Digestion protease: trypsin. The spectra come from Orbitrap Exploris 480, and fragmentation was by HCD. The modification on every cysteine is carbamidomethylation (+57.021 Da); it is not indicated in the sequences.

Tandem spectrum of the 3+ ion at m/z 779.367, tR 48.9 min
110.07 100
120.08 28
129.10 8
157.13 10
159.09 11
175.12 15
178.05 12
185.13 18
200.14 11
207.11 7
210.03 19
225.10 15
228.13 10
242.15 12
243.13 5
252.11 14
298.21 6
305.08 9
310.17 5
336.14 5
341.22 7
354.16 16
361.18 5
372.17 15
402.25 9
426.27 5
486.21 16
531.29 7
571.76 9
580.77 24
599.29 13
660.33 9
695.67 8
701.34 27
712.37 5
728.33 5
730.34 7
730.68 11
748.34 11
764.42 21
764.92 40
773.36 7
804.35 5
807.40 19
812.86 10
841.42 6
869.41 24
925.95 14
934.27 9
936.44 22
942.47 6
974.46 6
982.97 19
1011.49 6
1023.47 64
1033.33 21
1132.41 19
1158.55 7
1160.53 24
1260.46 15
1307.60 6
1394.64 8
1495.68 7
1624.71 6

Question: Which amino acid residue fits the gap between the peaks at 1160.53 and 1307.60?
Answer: With a residue mass of 147.07, phenylalanine (F) matches the gap of 147.07.

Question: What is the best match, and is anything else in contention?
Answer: FSHNILETSFHSEFEEINR, almost certain

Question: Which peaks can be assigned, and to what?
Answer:
y1 175.12
y3 402.25
y4 531.29
y5 660.33
y6 807.40
y7 936.44
y8 1023.47
y9 1160.53
y9++ 580.77
y10 1307.60
y11 1394.64
y12 1495.68
y12++ 748.34
y13 1624.71
y13++ 812.86
y14++ 869.41
y15++ 925.95
y16++ 982.97
y17+++ 701.34
y18+++ 730.34
b3 372.17
b4 486.21
b5 599.29
b6 712.37
b7 841.42
b8 942.47
y9-H2O++ 571.76
y13-NH3++ 804.35
y16-NH3++ 974.46
b3-H2O 354.16
b9-H2O 1011.49
b10-H2O 1158.55
a2 207.11
p-H2O+++ 773.36
int(NI-CO) 200.14
int(SH) 225.10
int(NI) 228.13
int(LE) 243.13
int(HN) 252.11
int(NIL) 341.22
immonium H 110.07
immonium F 120.08
y18+++ 13C 730.68